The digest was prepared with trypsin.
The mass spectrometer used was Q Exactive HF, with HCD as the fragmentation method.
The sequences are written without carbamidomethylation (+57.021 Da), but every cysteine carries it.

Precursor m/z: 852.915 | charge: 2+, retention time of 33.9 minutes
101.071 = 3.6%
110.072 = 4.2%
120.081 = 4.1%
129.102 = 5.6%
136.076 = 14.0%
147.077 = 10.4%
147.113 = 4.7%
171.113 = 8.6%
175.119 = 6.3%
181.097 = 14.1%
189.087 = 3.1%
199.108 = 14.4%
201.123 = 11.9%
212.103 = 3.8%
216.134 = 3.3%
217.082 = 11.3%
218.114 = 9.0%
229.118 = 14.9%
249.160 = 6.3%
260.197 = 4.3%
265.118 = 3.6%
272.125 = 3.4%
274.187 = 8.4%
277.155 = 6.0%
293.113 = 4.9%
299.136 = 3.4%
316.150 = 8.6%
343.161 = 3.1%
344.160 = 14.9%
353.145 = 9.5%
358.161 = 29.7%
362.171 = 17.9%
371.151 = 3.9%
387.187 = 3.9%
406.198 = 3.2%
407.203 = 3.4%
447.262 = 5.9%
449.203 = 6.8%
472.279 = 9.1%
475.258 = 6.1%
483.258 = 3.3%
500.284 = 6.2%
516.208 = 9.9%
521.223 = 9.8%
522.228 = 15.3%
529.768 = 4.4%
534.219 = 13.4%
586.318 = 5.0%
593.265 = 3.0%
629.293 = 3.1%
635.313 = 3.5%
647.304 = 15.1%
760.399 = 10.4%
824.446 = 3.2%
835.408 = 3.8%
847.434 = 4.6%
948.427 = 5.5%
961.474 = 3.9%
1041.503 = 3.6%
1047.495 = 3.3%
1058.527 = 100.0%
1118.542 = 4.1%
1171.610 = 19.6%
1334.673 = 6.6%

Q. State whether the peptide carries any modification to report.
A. No, nothing to report.

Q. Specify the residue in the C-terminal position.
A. Arginine (R)

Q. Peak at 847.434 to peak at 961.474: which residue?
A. Observed 114.040, residue mass 114.043, matched to asparagine (N).

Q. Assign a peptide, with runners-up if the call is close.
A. GDPTYLPNSPYPEVR
P(correct): 99%
Runners-up: nothing close

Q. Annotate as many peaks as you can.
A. 136.076 imm(Y), 171.113 int. PT-CO, 175.119 y1, 181.097 int. PT-H2O, 199.108 int. PT, 201.123 int. EV-CO, 212.103 int. PN, 229.118 int. EV, 249.160 int. YL-CO, 265.118 int. TY, 274.187 y2, 277.155 int. YL, 299.136 int. PNS, 344.160 int. PTY-H2O, 353.145 b4-H2O, 362.171 int. PTY, 475.258 int. PTYL, 483.258 y4-NH3, 500.284 y4, 516.208 b5-H2O, 529.768 y9^2, 534.219 b5, 629.293 b6-H2O, 647.304 b6, 760.399 y6, 847.434 y7, 961.474 y8, 1041.503 y9-NH3, 1058.527 y9, 1171.610 y10, 1334.673 y11
Probable co-eluting peptide: SEVAAEAVCAMNPDLK (2+), giving 147.113 y1, 217.082 b2, 260.197 y2, 316.150 b3, 387.187 b4, 472.279 y4, 586.318 y5, 948.427 y8, 1047.495 y9